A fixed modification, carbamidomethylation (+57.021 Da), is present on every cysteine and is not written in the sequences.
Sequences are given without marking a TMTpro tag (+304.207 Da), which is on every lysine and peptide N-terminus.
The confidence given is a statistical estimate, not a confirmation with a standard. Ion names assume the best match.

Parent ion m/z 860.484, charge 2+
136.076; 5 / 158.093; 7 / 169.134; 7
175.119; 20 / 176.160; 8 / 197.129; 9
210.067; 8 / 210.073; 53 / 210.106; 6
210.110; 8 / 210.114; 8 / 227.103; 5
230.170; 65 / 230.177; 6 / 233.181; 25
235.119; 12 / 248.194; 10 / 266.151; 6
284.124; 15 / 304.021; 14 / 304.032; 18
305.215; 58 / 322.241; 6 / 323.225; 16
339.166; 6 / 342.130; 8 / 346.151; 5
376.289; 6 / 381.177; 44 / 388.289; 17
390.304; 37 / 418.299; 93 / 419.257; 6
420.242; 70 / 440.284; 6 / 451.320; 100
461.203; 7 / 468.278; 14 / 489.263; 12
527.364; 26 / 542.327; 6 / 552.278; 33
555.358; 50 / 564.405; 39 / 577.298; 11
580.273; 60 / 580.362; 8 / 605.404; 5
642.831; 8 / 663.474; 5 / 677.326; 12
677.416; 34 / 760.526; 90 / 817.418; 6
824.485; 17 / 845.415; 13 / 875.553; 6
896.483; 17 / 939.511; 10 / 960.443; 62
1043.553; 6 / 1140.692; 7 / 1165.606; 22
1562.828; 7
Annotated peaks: 451.320: y1 | 564.405: y2 | 663.474: y3 | 760.526: y4 | 875.553: y5 | 1140.692: y8 | 420.242: b1 | 580.273: b2 | 677.326: b3 | 845.415: b5 | 960.443: b6 | 552.278: a2 | 817.418: a5 | 266.151: int PPA | 284.124: int PAD | 381.177: int PPAD | 577.298: int PPADPV | 305.215: whole tag
Top candidate: DCPPADPVIK (near certain, 99%)
Mods: only the fixed ones | Monoisotopic mass: 1718.9522 Da | Matched intensity: 46% | Cleavages seen: 8 of 9 | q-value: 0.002 | Residues whose order the peaks leave open: P4-A5

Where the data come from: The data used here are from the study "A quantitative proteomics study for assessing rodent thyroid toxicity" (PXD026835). Sample species: Rattus norvegicus. Experimental condition: strain: Wistar (RjHan:WI), male; material: liver; fraction: 1. The proteins underwent trypsin digestion. Note that the data were acquired on Q Exactive HF with HCD fragmentation.